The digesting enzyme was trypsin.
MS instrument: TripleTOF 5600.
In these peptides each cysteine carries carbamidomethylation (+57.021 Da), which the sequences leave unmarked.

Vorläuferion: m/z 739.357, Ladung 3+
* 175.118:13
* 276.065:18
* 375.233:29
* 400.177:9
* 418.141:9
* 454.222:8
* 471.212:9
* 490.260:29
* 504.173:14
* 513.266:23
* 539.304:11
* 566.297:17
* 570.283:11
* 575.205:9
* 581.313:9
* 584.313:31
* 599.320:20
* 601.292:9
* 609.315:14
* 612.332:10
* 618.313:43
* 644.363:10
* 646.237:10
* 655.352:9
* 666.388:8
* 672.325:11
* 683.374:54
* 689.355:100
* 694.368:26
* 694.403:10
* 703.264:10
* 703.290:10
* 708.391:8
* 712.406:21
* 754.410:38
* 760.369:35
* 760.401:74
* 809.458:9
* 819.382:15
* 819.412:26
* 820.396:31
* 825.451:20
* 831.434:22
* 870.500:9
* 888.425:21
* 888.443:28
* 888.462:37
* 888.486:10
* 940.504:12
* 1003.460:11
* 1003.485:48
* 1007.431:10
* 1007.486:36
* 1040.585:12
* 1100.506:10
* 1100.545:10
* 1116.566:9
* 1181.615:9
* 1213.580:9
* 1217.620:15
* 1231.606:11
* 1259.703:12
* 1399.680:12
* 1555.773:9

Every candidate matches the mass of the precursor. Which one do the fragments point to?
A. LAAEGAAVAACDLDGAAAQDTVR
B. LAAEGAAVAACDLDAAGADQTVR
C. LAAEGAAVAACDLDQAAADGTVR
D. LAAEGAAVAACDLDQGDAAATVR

Answer: A, LAAEGAAVAACDLDGAAAQDTVR. Matching b and y ions: 18 for A, 16 for B, 16 for C and 14 for D.

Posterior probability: 0.99
Fragment annotation: 175.12 (y1), 375.23 (y3), 490.26 (y4), 618.31 (y5), 689.36 (y6), 760.40 (y7), 831.43 (y8), 888.46 (y9), 1003.49 (y10), 1116.57 (y11), 1231.61 (y12), 513.27 (b6), 584.31 (b7), 683.37 (b8), 754.41 (b9), 825.45 (b10), 1100.51 (b12), 1213.58 (b13), 601.29 (y5-NH3), 672.33 (y6-NH3), 1007.49 (y21-H2O^2), 566.30 (b7-H2O), 276.07 (int. CD), 418.14 (int. AACD), 504.17 (int. CDLD)